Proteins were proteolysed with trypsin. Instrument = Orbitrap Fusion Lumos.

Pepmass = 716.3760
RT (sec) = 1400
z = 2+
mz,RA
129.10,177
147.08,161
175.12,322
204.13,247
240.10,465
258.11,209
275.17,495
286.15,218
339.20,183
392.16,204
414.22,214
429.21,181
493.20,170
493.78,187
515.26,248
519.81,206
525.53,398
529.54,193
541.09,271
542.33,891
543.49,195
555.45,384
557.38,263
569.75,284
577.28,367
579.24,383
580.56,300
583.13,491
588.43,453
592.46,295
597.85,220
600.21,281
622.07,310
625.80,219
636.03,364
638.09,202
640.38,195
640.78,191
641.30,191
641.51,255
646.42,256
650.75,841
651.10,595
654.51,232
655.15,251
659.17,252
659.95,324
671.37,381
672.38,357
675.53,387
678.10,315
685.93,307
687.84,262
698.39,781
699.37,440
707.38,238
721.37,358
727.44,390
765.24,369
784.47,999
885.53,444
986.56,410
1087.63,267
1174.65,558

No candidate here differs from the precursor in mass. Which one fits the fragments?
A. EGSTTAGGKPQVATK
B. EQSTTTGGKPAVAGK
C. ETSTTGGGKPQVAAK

B
Counting the matched b and y ions gives 1 for A, 11 for B and 0 for C.

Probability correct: 99%
Assignments: 204.13 = y2, 275.17 = y3, 542.33 = y6, 727.44 = y8, 784.47 = y9, 885.53 = y10, 986.56 = y11, 493.78 = y11^2+, 1087.63 = y12, 1174.65 = y13, 258.11 = b2, 129.10 = y1-H2O, 240.10 = b2-H2O, 707.38 = prec-H2O^2+, 339.20 = int. PAVA